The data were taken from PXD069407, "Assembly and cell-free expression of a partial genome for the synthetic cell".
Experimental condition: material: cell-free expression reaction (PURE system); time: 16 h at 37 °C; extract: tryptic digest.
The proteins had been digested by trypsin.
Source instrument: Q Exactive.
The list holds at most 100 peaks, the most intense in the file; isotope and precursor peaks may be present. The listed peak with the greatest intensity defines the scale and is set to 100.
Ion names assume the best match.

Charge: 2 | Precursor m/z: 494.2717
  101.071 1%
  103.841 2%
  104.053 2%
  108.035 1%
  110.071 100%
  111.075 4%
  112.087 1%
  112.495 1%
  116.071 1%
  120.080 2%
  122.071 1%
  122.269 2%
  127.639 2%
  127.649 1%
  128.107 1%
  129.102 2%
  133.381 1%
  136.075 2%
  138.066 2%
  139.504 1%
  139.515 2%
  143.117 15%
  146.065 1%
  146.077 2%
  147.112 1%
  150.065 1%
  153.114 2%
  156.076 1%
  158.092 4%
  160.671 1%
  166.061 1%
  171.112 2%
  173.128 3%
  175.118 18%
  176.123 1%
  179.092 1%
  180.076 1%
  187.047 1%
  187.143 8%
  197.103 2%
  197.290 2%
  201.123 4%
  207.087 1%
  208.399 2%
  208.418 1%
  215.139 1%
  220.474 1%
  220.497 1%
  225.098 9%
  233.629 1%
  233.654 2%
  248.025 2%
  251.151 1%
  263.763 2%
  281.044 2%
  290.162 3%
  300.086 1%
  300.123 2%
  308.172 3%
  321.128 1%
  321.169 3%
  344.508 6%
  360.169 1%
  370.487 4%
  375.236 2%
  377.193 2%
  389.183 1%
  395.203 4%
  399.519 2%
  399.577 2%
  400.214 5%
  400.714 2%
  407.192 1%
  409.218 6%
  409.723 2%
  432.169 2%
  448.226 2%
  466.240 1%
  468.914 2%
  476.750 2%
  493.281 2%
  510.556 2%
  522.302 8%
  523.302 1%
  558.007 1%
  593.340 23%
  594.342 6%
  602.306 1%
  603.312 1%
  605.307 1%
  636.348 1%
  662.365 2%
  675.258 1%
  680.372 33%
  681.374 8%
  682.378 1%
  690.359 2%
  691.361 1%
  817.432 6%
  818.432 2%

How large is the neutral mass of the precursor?
(m/z − 1.00728) × 2 = 986.529 Da.

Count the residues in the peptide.
Peptide length = 9 residues.

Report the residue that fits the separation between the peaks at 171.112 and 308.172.
Spacing 137.060 -> histidine (H), residue mass 137.059.

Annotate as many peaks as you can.
175.118 [y(1)], 375.236 [y(3)], 522.302 [y(4)], 593.340 [y(5)], 680.372 [y(6)], 817.432 [y(7)], 409.218 [y(7)^2], 171.112 [b(2)], 308.172 [b(3)], 395.203 [b(4)], 466.240 [b(5)], 158.092 [y(1)-NH3], 662.365 [y(6)-H2O], 400.214 [y(7)-H2O^2], 290.162 [b(3)-H2O], 377.193 [b(4)-H2O], 448.226 [b(5)-H2O], 143.117 [a(2)], 173.128 [internal TV-CO], 197.103 [internal HS-CO], 201.123 [internal TV], 207.087 [internal HS-H2O], 225.098 [internal HS], 251.151 [internal LH], 407.192 [internal SAFT], 110.071 [imm. H], 112.087 [imm. R-NH3], 120.080 [imm. F], 111.075 [imm. H isotope], 176.123 [y(1) isotope], 400.714 [y(7)-H2O^2 isotope], 409.723 [y(7)^2 isotope], 523.302 [y(4) isotope], 594.342 [y(5) isotope], 681.374 [y(6) isotope], 682.378 [y(6) 2nd isotope], 818.432 [y(7) isotope]

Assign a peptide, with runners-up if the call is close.
GLHSAFTVR
Confidence: 99%

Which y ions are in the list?
y1, y3, y4, y5, y6 and y7.

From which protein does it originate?
Large ribosomal subunit protein bL19 (rplS, P0A7K8, Escherichia coli), residues 54 to 62.

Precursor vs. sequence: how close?
Computed m/z 494.2722, giving -0.9 ppm error.